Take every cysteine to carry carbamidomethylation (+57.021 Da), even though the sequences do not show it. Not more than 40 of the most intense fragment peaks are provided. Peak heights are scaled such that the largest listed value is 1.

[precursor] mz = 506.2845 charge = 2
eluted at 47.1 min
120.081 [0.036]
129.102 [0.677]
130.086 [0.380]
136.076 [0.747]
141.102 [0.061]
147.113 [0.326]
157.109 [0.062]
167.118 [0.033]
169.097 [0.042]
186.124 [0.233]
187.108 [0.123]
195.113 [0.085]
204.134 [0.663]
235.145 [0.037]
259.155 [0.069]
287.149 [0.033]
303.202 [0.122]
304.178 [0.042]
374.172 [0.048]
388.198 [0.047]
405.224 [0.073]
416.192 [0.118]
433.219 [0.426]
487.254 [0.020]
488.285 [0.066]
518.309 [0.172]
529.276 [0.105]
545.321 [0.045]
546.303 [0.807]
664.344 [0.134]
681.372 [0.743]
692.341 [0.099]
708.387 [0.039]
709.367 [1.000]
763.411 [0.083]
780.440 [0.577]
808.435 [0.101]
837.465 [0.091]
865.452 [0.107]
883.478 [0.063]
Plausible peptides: {"RFELYVGK": "99%"}
PTMs: none
Elemental formula: C48H74N12O12
Monoisotopic mass: 1010.5549 Da
Mass error: -0.5 ppm
Backbone bonds with an ion: 6 of 7
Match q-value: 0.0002
Protein match: Flagellar filament outer layer protein FlaA, putative (TDE_1409, Q73MU8)
Protein positions: 156-163
Precursor neutral mass: 1010.554 Da
Peak identities: y1 at 147.11, y2 at 204.13, y3 at 303.20, y6 at 708.39, b2 at 304.18, b3 at 433.22, b4 at 546.30, b5 at 709.37, b6 at 808.44, b7 at 865.45, y1-H2O at 129.10, y1-NH3 at 130.09, y2-H2O at 186.12, y2-NH3 at 187.11, b2-NH3 at 287.15, b3-NH3 at 416.19, b4-NH3 at 529.28, b5-NH3 at 692.34, a3 at 405.22, a4 at 518.31, a5 at 681.37, a6 at 780.44, a7 at 837.47, imm F at 120.08, imm Y at 136.08

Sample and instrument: The biological material was derived from Treponema denticola ATCC 35405. Recorded for this sample: strain: ATCC 35405. The enzyme used for digestion was trypsin. Analysis was carried out on Q Exactive.